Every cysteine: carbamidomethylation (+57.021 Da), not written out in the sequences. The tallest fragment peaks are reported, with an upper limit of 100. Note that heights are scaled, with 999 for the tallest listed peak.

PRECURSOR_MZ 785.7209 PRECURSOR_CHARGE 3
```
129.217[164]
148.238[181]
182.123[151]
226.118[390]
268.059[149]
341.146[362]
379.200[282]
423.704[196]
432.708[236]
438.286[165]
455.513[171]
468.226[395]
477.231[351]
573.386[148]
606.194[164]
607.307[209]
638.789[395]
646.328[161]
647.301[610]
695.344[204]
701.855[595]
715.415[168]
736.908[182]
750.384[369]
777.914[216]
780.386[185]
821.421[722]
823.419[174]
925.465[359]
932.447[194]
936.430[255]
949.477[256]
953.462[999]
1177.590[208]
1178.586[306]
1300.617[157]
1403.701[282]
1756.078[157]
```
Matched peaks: 379.20 y3 | 750.38 y7 | 821.42 y8 | 949.48 y9 | 1177.59 y11 | 701.86 y13++ | 607.31 b5 | 953.46 b9 | 477.23 b9++ | 647.30 b12++ | 932.45 y9-NH3 | 432.71 b8-H2O++ | 936.43 b9-NH3 | 468.23 b9-H2O++ | 638.79 b12-NH3++ | 925.47 a9 | 226.12 internal PQ | 341.15 internal PQD
Call: QQRGHSSTAPQDLQAGQSVTMK (prob. 90%)
PTMs: none; Chemical formula: C95H159N33O35S; Precursor mass error: +0.5 ppm; Bond coverage: 8 of 21; Protein match: HECT-type E3 ubiquitin transferase (LOC113492745, A0A7E5VD20); Residues the ladder does not order: Q1-H5, S6-A9, P10-Q11, G16-V19, T20-K22

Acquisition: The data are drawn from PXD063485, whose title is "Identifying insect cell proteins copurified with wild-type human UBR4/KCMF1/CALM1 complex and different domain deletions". The sample originates from Trichoplusia ni. The sample: strain: High Five cells; material: purified recombinant human UBR4/KCMF1/CALM1 complex with copurified insect proteins; extract: HisTrap affinity and size-exclusion purification. Protein cleavage by trypsin. MS instrument: Orbitrap Exploris 480 | fragmentation: HCD.